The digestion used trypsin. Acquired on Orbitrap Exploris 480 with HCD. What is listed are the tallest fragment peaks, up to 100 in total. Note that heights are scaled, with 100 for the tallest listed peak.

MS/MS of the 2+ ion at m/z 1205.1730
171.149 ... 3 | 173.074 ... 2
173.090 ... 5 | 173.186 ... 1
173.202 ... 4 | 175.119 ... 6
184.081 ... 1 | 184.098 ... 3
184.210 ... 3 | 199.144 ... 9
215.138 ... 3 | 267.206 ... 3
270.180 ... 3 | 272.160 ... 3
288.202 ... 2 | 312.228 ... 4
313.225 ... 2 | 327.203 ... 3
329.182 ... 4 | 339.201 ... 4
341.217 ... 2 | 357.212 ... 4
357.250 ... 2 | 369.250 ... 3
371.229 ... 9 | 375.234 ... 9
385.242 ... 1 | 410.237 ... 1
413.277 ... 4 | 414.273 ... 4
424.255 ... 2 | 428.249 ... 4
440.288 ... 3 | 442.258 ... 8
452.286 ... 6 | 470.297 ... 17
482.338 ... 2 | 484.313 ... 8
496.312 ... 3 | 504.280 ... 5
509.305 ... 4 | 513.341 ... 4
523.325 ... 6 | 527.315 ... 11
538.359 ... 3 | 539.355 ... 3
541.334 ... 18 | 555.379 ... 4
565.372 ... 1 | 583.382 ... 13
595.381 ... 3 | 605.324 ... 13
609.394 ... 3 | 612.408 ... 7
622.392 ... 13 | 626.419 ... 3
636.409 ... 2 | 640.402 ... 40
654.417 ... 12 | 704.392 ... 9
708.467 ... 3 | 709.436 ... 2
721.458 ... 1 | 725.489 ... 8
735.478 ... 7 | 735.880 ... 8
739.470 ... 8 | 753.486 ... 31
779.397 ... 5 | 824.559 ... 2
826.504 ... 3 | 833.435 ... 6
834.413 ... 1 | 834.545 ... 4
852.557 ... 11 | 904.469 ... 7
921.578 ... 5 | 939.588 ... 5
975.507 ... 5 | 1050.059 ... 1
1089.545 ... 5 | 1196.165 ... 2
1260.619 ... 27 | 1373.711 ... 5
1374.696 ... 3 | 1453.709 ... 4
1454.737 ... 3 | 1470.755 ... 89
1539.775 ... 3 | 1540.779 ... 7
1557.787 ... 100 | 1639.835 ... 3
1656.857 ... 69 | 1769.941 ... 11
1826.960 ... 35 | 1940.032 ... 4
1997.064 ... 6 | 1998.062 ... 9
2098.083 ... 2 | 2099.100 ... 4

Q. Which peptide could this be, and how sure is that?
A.
1. VVITGLGIVSPIGNNAAEVTESLR (0.99)

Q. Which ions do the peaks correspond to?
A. a2 171.149 | y1 175.119 | b2 199.144 | int(IT) 215.138 | int(GIV) 270.180 | int(ITG) 272.160 | y2 288.202 | b3 312.228 | int(TGLG) 329.182 | int(GLGI) 341.217 | int(GIVS) 357.212 | int(VITG) 371.229 | y3 375.234 | int(ITGL) 385.242 | b4 413.277 | b5-H2O 452.286 | b5 470.297 | y4 504.280 | b6-H2O 565.372 | b6 583.382 | y5 605.324 | a7 612.408 | b7-H2O 622.392 | b7 640.402 | y6 704.392 | a8 725.489 | b8-H2O 735.478 | y14^2 735.880 | b8 753.486 | y15^2 779.397 | a9 824.559 | y7 833.435 | b9-H2O 834.545 | b9 852.557 | y8 904.469 | b10-H2O 921.578 | b10 939.588 | y9 975.507 | y10 1089.545 | parent-H2O^2 1196.165 | y12 1260.619 | y13 1373.711 | y14 1470.755 | y15-H2O 1539.775 | y15 1557.787 | y16-NH3 1639.835 | y16 1656.857 | y17 1769.941 | y18 1826.960 | y19 1940.032 | y20 1997.064 | y20 isotope 1998.062